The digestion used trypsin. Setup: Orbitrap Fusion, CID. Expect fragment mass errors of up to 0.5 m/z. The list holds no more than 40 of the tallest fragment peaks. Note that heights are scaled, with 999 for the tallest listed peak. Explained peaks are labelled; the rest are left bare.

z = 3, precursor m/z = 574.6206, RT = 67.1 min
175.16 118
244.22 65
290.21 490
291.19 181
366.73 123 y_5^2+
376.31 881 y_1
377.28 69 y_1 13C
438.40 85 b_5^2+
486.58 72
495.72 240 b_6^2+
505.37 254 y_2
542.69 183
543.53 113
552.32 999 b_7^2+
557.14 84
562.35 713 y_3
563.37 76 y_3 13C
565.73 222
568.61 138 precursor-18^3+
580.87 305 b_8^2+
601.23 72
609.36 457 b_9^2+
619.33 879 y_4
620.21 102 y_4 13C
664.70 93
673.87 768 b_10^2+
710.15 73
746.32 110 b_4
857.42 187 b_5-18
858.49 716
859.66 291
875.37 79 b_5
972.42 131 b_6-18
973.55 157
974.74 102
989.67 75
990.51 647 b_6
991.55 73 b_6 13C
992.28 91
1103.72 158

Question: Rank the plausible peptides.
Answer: (tmt)-EEEEEDLGGEK(tmt), 0.99

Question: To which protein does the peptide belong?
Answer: Nucleolar GTP-binding protein 1 (PAPYR_7675, A0ABQ8UF03), residues 606 to 616.

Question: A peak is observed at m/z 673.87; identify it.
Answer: The ion b_10^2+ accounts for m/z 673.87: the first 10 residues (EEEEEDLGGE), charge 2+.

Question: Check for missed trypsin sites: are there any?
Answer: The peptide contains none.